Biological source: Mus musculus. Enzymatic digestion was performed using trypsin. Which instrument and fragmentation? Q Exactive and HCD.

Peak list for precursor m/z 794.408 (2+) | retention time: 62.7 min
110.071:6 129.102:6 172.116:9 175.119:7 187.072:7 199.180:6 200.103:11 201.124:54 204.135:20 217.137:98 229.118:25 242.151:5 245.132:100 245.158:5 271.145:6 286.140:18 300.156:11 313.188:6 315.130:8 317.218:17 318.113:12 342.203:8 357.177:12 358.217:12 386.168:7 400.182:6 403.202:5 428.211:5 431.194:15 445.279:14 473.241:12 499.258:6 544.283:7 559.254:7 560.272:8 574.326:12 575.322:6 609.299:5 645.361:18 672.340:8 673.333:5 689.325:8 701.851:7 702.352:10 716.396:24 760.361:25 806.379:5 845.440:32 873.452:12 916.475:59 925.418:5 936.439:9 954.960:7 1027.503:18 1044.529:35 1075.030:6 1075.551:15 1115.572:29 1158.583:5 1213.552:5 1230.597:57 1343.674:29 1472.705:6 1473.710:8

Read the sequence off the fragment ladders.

In neutral form, the 2+ precursor at m/z 794.408 has a mass of 1586.801 Da.

y ladder, read from the C-terminal end, beginning with water plus a proton (19.018):
y2 204.135: +185.117 = a gap that fits G + K (order open)
y3 317.218: +113.083 = L/I
y4 445.279: +128.061 = Q
y5 574.326: +129.047 = E
y6 645.361: +71.035 = A
y7 716.396: +71.035 = A
y8 845.440: +129.044 = E
y9 916.475: +71.035 = A
y10 1044.529: +128.054 = Q
y11 1115.572: +71.043 = A
y12 1230.597: +115.025 = D
y13 1343.674: +113.077 = L/I
Difference between MH+ and the last y ion: 244.13 = a gap that fits F + P, or L/I + M (order open)

b-ion series, N-terminus onward, starting at 1.007 (a proton):
b2 245.132: +244.125 = a gap that fits F + P, or L/I + M (order open)
b3 358.217: +113.085 = L/I
b4 473.241: +115.024 = D
b5 544.283: +71.042 = A
b6 672.340: +128.057 = Q

Reading, N- to C-terminus: [244.125]LDAQAEAAEQL[185.117] (unresolved stretches are given as masses). Read L as L or I.

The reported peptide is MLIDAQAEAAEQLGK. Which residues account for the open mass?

244.125 Da is ML, whose residues add up to 244.125.
185.117 Da is GK, whose residues add up to 185.116.
Its calculated mass is 1586.797 Da, and the precursor gives 1586.801.

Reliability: confident, 99%
Marked peaks:
129.102,y1-H2O
187.072,int DA
200.103,int AQ
201.124,int ID-CO
204.135,y2
217.137,a2
229.118,int ID
242.151,int QL
245.132,b2
300.156,int IDA
315.130,int DAQ
317.218,y3
342.203,int LID
358.217,b3
386.168,int DAQA
400.182,int AQAE
445.279,y4
473.241,b4
544.283,b5
574.326,y5
645.361,y6
672.340,b6
716.396,y7
845.440,y8
916.475,y9
1027.503,y10-NH3
1044.529,y10
1115.572,y11
1230.597,y12
1343.674,y13